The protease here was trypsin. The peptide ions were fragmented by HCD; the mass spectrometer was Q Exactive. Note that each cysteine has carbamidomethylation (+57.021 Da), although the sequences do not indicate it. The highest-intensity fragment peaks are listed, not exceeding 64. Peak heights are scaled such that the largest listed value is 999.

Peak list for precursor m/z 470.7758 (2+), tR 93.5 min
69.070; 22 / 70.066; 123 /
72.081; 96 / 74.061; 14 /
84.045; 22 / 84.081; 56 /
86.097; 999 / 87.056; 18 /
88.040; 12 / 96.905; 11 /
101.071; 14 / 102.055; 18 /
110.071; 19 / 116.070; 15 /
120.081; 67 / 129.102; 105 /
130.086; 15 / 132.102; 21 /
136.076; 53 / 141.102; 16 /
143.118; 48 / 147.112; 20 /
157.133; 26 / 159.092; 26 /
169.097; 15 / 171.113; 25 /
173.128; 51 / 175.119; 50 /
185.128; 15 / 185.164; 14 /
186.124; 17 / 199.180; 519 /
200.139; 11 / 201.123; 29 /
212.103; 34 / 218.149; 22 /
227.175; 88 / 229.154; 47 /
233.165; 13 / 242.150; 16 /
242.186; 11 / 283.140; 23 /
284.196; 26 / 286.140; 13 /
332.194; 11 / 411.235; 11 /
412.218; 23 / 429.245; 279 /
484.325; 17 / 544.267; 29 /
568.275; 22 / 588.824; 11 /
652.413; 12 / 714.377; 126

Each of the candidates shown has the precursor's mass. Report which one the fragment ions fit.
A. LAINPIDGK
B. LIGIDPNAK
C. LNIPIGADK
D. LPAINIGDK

Candidate B. b and y ions matched to peaks: 2 for A, 8 for B, 1 for C and 1 for D.

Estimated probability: 99%
Fragment assignments: imm(P) = 70.066, imm(K-NH3) = 84.081, imm(L/I) = 86.097, imm(N) = 87.056, imm(D) = 88.040, y1-H2O = 129.102, y1-NH3 = 130.086, internal IG-CO = 143.118, y1 = 147.112, internal IG = 171.113, a2 = 199.180, y2-H2O = 200.139, y2-NH3 = 201.123, internal PN = 212.103, y2 = 218.149, b2 = 227.175, internal PNA = 283.140, b3 = 284.196, internal GID = 286.140, y3 = 332.194, y4-H2O = 411.235, y4-NH3 = 412.218, y4 = 429.245, y5 = 544.267, y7 = 714.377